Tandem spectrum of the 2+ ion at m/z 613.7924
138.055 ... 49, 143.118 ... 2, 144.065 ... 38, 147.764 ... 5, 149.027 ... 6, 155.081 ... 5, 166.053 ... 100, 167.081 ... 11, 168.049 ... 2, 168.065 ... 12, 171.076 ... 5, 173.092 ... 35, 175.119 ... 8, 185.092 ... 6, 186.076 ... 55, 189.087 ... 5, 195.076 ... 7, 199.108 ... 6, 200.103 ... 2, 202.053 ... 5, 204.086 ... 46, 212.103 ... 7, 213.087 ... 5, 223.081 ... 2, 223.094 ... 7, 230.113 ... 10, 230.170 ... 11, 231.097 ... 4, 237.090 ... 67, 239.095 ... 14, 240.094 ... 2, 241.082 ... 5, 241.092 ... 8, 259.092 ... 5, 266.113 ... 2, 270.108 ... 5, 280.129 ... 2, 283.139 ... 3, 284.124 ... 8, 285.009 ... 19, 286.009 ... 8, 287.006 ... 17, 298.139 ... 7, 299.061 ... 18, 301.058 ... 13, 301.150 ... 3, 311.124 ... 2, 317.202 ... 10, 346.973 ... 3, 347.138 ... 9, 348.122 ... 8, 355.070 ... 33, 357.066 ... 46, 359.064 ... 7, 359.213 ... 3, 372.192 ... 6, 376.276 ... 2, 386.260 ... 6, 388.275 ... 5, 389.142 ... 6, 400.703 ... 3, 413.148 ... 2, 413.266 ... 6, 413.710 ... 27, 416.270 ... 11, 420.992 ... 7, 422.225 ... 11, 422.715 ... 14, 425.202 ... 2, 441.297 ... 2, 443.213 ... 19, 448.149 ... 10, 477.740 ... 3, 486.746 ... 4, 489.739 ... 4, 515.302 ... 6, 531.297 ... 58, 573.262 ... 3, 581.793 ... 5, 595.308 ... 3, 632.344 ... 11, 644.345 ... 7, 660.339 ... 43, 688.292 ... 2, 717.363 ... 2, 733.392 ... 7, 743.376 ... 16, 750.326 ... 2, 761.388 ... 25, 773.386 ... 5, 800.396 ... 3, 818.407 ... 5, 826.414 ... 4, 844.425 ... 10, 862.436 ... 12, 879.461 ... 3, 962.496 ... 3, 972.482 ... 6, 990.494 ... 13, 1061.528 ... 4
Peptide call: [TMT6plex]-SVDETTQAM[Oxidation]
Estimated confidence: 99%
Mods: a TMT 6/10/11-plex tag on the N-terminus and oxidation on M9; Formula: C46[13C]4H84N11[15N]O21S; Calculated mass: 1225.5699 Da; Mass error: +0.3 ppm; Backbone bonds with an ion: 8 of 8; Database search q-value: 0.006; Organism: Homo sapiens; Specificity: one end was not made by the enzyme; Residues the ladder does not order: none
Annotation: 166.05 -> y1 | 237.09 -> y2 | 531.30 -> b3 | 660.34 -> b4 | 173.09 -> y2-CH4SO | 761.39 -> b5 | 743.38 -> b5-H2O | 990.49 -> b7 | 862.44 -> b6 | 230.17 -> tag ion | 416.27 -> b2 | 632.34 -> a4 | 844.43 -> b6-H2O | 317.20 -> b1 | 347.14 -> y3-H2O | 348.12 -> y3-NH3 | 733.39 -> a5 | 972.48 -> b7-H2O | 581.79 -> p-CH4SO^2 | 388.28 -> a2 | 1061.53 -> b8 | 301.15 -> y3-CH4SO | 962.50 -> a7

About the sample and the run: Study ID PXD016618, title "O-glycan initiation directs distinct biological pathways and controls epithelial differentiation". The analysed material came from Homo sapiens. The study asks which biological pathways depend on each of the three main O-glycan initiating enzymes (GalNAc-T1, T2, T3) in keratinocytes. Isogenic HaCaT knockout lines were compared with wild type using transcriptomics, phosphoproteomics and differential O-glycoproteomics. These runs are high pH fractions of one TMT10plex-labelled mix of wild type and knockout clones, enriched for O-glycopeptides by Jacalin lectin. Protein cleavage by trypsin.